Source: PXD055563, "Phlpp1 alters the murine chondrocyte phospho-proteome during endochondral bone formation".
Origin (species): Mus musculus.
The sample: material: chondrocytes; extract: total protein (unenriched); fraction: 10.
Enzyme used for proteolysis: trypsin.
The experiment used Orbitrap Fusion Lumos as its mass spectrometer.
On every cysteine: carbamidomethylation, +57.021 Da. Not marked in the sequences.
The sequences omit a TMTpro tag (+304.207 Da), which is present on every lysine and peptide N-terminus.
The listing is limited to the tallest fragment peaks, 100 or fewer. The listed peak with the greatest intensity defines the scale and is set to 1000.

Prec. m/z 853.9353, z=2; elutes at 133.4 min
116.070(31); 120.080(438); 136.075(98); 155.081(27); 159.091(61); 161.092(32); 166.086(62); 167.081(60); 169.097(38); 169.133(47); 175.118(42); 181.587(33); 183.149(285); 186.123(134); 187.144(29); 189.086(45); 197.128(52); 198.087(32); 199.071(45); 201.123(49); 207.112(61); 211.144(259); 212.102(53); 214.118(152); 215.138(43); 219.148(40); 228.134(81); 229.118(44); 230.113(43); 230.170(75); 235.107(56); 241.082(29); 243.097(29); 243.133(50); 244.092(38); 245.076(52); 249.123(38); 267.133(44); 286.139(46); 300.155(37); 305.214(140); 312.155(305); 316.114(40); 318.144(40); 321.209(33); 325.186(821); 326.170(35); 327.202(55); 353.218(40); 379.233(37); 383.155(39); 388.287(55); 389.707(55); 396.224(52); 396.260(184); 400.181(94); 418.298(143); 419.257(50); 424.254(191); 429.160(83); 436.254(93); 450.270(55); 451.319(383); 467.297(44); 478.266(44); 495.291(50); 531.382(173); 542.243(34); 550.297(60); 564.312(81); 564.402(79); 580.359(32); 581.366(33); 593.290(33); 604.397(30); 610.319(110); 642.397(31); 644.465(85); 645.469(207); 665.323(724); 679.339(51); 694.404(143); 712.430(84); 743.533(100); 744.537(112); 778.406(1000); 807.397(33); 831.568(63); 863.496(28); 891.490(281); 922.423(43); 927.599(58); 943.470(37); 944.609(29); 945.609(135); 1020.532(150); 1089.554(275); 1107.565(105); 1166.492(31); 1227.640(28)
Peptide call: NMDLLESFVSTF
Assignment confidence: firm, 99%
Other contenders: nothing close
Mods: only the fixed ones
Elemental formula: C71[13C]7H120N14[15N]2O24S
Calculated mass: 1705.8558 Da
Protein's organism: Mus musculus
Peptide ends: one end was not made by the enzyme
What each peak is: y1 166.086; y2 267.133; b1 419.257; b2 550.297; b3 665.323; b4 778.406; b5 891.490; b6 1020.532; b7 1107.565; y2-H2O 249.123; b7-H2O 1089.554; a5 863.496; imm F 120.080; cleaved tag 305.214